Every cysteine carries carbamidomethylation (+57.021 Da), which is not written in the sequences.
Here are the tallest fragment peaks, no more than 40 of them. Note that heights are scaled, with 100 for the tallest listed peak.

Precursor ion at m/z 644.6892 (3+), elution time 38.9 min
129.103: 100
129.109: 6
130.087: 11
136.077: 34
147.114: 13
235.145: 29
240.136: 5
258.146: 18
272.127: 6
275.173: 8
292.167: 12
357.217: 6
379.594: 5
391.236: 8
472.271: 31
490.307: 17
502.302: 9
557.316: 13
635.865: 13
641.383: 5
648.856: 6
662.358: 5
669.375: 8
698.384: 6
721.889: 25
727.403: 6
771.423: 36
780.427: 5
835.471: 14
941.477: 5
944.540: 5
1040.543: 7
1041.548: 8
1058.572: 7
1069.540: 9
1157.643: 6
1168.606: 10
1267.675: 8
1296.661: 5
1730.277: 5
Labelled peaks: 129.103 (y1-H2O) | 771.423 (y15++) | 136.077 (Y immonium) | 472.271 (y9++) | 235.145 (a2) | 721.889 (y14++) | 258.146 (y2-NH3) | 490.307 (b4) | 835.471 (y16++) | 635.865 (y12++) | 557.316 (y16+++) | 147.114 (y1) | 292.167 (internal-YK) | 130.087 (y1-NH3) | 502.302 (y5) | 275.173 (y2) | 1041.548 (y10-NH3) | 391.236 (b3) | 1058.572 (y10) | 1157.643 (y11) | 357.217 (y3-NH3) | 272.127 (internal-VGD) | 662.358 (b6)
Best hit: VYKVGDIVDIRGN[+0.9840]GAVQK
Estimated confidence: 0.95
Mods: deamidation on N13 | Precursor error: -1.0 ppm | Intensity explained: 80% | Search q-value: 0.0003 | Protein: Large ribosomal subunit protein eL21 (LOC113508567, A0A7E5X4C0) | Protein positions: 33-50 | Order not fixed by the main ion series: V1-Y2, G5-D6, I10-N13, G14-V16

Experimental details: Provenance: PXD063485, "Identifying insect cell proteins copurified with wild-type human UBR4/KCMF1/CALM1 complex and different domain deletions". Organism: Trichoplusia ni. Experimental condition: strain: High Five cells; material: purified recombinant human UBR4/KCMF1/CALM1 complex with copurified insect proteins; extract: HisTrap affinity and size-exclusion purification. For digestion, trypsin was used. Fragmentation: HCD; instrument: Orbitrap Exploris 480.